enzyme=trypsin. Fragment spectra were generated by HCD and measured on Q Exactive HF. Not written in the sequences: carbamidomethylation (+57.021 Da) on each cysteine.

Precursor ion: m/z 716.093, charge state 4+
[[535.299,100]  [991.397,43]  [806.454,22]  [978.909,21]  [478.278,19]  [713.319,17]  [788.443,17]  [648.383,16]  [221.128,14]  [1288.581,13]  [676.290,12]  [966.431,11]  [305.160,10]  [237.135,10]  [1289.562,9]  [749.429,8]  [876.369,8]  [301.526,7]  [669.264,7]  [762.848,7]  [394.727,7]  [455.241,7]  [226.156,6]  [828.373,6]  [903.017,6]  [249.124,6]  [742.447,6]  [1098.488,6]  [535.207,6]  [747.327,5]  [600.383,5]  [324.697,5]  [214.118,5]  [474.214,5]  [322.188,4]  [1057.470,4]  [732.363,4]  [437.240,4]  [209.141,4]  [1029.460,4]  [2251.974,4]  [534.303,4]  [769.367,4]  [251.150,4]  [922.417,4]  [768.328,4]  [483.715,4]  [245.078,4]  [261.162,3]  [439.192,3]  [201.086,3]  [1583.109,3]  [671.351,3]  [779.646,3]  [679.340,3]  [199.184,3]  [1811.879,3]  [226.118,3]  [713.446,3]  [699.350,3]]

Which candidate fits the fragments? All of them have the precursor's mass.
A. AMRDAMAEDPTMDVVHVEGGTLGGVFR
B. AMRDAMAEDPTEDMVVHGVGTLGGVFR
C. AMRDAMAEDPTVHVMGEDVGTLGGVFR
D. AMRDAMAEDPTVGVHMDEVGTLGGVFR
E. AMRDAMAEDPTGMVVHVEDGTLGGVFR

Pick C, AMRDAMAEDPTVHVMGEDVGTLGGVFR. Matched b and y ions stand at 12 for A, 13 for B, 17 for C, 14 for D and 12 for E.

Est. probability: 0.99
Peak assignments: 322.188: y2, 478.278: y4, 535.299: y5, 648.383: y6, 324.697: y6(2+), 749.429: y7, 806.454: y8, 474.214: b4, 676.290: b6, 747.327: b7, 876.369: b8, 991.397: b9, 1288.581: b12, 713.319: b13(2+), 762.848: b14(2+), 828.373: b15(2+), 978.909: b18(2+), 305.160: y2-17, 788.443: y8-18, 394.727: y8-18(2+), 1098.488: b21-18(2+), 201.086: internal AE, 209.141: internal VH-28, 214.118: internal GGV, 237.135: internal VH, 245.078: internal ED, 534.303: internal PTVHV